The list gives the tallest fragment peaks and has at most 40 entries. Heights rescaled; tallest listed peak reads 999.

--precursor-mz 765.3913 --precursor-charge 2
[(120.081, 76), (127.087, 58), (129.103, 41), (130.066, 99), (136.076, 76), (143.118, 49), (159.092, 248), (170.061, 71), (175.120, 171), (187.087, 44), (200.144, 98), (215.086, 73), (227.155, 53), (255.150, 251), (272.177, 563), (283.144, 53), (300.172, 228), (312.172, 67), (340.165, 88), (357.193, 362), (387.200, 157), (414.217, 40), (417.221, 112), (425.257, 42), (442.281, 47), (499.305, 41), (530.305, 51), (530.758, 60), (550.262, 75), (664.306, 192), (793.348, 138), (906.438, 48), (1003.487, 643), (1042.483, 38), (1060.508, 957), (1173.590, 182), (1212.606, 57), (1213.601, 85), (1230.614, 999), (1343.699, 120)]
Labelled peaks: 175.120 -> y1 +R, 387.200 -> y3 +PD, 550.262 -> y4 +Y, 664.306 -> y5 +N, 793.348 -> y6 +E, 906.438 -> y7 +L, 1003.487 -> y8 +P, 1060.508 -> y9 +G, 530.758 -> y9²⁺, 1173.590 -> y10 +L, 1230.614 -> y11 +G, 1343.699 -> y12 +L, 300.172 -> b2 +WL, 357.193 -> b3 +G, 1212.606 -> y11-H2O, 272.177 -> a2, 136.076 -> imm Y, 159.092 -> imm W
Hits: {"WLGLGPLENYPDR": "secure, 99%"}
Modified residues: none
Precursor mass error: +0.4 ppm
Explained intensity: 77%
Bonds covered: 11 of 12
Stretches of unproven order: P11-D12

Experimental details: The sample was taken from Enterobacter cloacae. The peptides come from proteins digested with trypsin. Spectra from Q Exactive Plus. Peaks come from MaxQuant's processed lists, in which most multiply charged fragments are given as 1+.